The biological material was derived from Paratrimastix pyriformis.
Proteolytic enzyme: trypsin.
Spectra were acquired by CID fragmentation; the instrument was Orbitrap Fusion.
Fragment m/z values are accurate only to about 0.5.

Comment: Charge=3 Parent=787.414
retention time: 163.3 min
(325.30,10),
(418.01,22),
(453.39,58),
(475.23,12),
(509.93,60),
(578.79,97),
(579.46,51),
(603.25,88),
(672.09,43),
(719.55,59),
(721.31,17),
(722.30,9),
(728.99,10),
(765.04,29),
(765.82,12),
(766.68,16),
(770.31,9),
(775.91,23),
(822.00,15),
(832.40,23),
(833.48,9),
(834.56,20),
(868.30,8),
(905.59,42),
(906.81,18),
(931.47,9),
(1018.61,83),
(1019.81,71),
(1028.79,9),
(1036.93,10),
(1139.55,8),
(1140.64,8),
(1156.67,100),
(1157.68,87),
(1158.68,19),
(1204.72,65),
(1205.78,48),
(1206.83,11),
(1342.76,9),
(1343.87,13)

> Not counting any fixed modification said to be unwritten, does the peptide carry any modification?
Yes, the peptide is modified: a TMT 6/10/11-plex tag on the N-terminus.

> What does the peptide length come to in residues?
It contains 17 residues.

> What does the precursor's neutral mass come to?
2359.220 Da [(m/z − 1.00728) × 3].

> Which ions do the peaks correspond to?
1156.67 y9
578.79 y9++
603.25 b8++
1157.68 y9 M+1
1018.61 b7
1204.72 b8
509.93 b7++
719.55 y5 or y11-H2O++
453.39 b6++
1205.78 b8 M+1
672.09 y10++
905.59 b6
765.04 b11++
832.40 y6
418.01 b5++
834.56 b5
721.31 b4
475.23 y3
1036.93 b15++
931.47 y7
722.30 b4 M+1
1342.76 y10
833.48 y6 M+1

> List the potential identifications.
1. (+229.16)-YQEAIALWPQVLDEWNR (prob. 0.99)

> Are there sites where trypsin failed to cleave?
No, none.